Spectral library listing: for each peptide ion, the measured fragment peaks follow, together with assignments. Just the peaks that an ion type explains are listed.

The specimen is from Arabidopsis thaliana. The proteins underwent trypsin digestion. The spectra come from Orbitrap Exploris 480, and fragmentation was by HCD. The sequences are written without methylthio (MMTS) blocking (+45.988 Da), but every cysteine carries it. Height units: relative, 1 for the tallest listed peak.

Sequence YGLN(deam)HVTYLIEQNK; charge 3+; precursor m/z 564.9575
136.076 1.00 (imm. Y)
518.259 0.15 (y4)
1008.540 0.15 (y8)
129.103 0.14 (y1-H2O)
631.343 0.14 (y5)
261.157 0.09 (y2)
1107.607 0.08 (y9)
744.428 0.07 (y6)
221.093 0.06 (b2)
389.216 0.06 (y3)
225.099 0.06 (internal N(deam)H-CO)
907.492 0.06 (y7)
423.200 0.06 (internal GLN(deam)H)
500.247 0.06 (y4-H2O)
372.187 0.05 (y3-NH3)
586.264 0.05 (b5)
193.098 0.05 (a2)
680.349 0.05 (y11²⁺)
253.094 0.05 (internal N(deam)H)
949.445 0.04 (b8)
147.113 0.04 (y1)
765.403 0.04 (y13²⁺)
622.837 0.04 (y10²⁺)
786.381 0.04 (b7)
671.346 0.04 (y11-H2O²⁺)
768.370 0.03 (b7-H2O)
1062.527 0.03 (b9)
371.207 0.03 (y3-H2O)
244.129 0.03 (y2-NH3)
352.162 0.02 (internal N(deam)HV)
931.439 0.02 (b8-H2O)
756.397 0.02 (y13-H2O²⁺)
293.636 0.02 (b5²⁺)
366.179 0.02 (internal LN(deam)H)
378.204 0.02 (internal TYL)
258.110 0.02 (internal EQ)
685.335 0.02 (b6)
453.213 0.02 (internal N(deam)HVT)
237.136 0.02 (internal HV)
Confidence in the match: confident, 98%

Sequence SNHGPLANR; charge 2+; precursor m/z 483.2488
627.359 1.00 (y6)
570.337 0.52 (y5)
382.713 0.48 (y7²⁺)
474.738 0.21 (p-NH3²⁺)
321.132 0.18 (b3-H2O)
195.088 0.15 (internal HG)
322.115 0.14 (b3-NH3)
764.418 0.13 (y7)
339.142 0.12 (b3)
175.119 0.10 (y1)
610.331 0.06 (y6-NH3)
396.164 0.06 (b4)
379.136 0.06 (b4-NH3)
360.201 0.05 (y3)
431.222 0.04 (y8-NH3²⁺)
439.736 0.04 (y8²⁺)
202.083 0.04 (b2)
185.056 0.04 (b2-NH3)
473.285 0.03 (y4)
311.147 0.03 (a3)
553.311 0.03 (y5-NH3)
167.093 0.03 (internal HG-CO)
252.111 0.03 (internal NH)
272.136 0.03 (y2-NH3)
Confidence in the match: confident, 99%

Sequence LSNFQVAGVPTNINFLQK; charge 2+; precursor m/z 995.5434
1074.598 1.00 (y9)
1301.728 0.39 (y12)
1230.687 0.31 (y11)
649.368 0.18 (y5)
315.168 0.17 (b3)
1400.789 0.13 (y13)
687.352 0.12 (internal PTNINF)
434.242 0.12 (a4)
462.235 0.12 (b4)
276.135 0.11 (internal FQ)
573.267 0.10 (b5-NH3)
262.120 0.10 (internal NF)
375.202 0.10 (internal FQV)
535.325 0.10 (y4)
390.178 0.09 (internal NFQ)
426.235 0.09 (internal PTNI)
590.294 0.09 (b5)
477.211 0.08 (internal SNFQ)
234.125 0.08 (internal NF-CO)
762.452 0.08 (y6)
689.364 0.08 (b6)
1057.575 0.08 (y9-NH3)
672.340 0.08 (b6-NH3)
540.280 0.07 (internal PTNIN)
313.152 0.07 (internal PTN)
349.152 0.07 (internal SNF)
876.502 0.06 (y7)
120.081 0.06 (imm. F)
1173.671 0.06 (y10)
275.172 0.06 (y2)
489.247 0.06 (internal NFQV)
1056.588 0.06 (y9-H2O)
228.135 0.06 (internal QV)
297.157 0.05 (b3-H2O)
1511.821 0.05 (y14-NH3)
899.474 0.05 (b9-NH3)
258.146 0.05 (y2-NH3)
388.257 0.05 (y3)
202.083 0.05 (internal SN)
1529.855 0.04 (y14 13C)
1528.850 0.04 (y14)
817.422 0.04 (b8)
916.497 0.04 (b9)
201.124 0.04 (b2)
183.114 0.03 (b2-H2O)
743.377 0.03 (b7-NH3)
129.103 0.03 (y1-H2O)
147.113 0.03 (y1)
572.284 0.03 (b5-H2O)
200.141 0.03 (internal QV-CO)
Confidence in the match: confident, 99%

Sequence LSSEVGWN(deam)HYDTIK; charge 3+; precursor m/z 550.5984
891.423 1.00 (y7)
173.129 0.82 (a2)
1134.526 0.71 (y9)
217.083 0.63 (internal SE)
201.124 0.55 (b2)
286.104 0.46 (internal SSE-H2O)
776.397 0.43 (y6)
147.113 0.42 (y1)
567.766 0.38 (y9²⁺)
159.092 0.36 (imm. W)
639.337 0.33 (y5)
304.115 0.31 (internal SSE)
617.302 0.28 (y10²⁺)
130.087 0.27 (y1-NH3)
189.088 0.25 (internal SE-CO)
1233.597 0.22 (y10)
1077.500 0.21 (y8)
129.103 0.21 (y1-H2O)
216.114 0.16 (internal GW-CO)
157.061 0.15 (internal SS-H2O)
476.273 0.15 (y4)
361.245 0.15 (y3)
183.113 0.14 (b2-H2O)
175.072 0.12 (internal SS)
270.146 0.12 (b3-H2O)
446.216 0.12 (y7²⁺)
539.256 0.10 (y8²⁺)
244.109 0.10 (internal GW)
260.198 0.10 (y2)
1116.516 0.09 (y9-H2O)
672.816 0.09 (y11-H2O²⁺)
873.415 0.09 (y7-H2O)
388.703 0.09 (y6²⁺)
558.761 0.09 (y9-H2O²⁺)
531.249 0.09 (y8-NH3²⁺ 13C)
199.072 0.09 (internal SE-H2O)
531.185 0.08 (internal N(deam)HYD)
316.151 0.08 (internal SEV)
496.195 0.07 (internal GWN(deam)H)
147.077 0.07 (internal SS-CO)
608.294 0.07 (y10-H2O²⁺)
373.173 0.07 (internal SEVG)
530.743 0.07 (y8-NH3²⁺)
157.098 0.06 (internal VG)
136.076 0.06 (imm. Y)
768.854 0.06 (y13²⁺)
681.820 0.06 (y11²⁺)
Confidence in the match: confident, 99%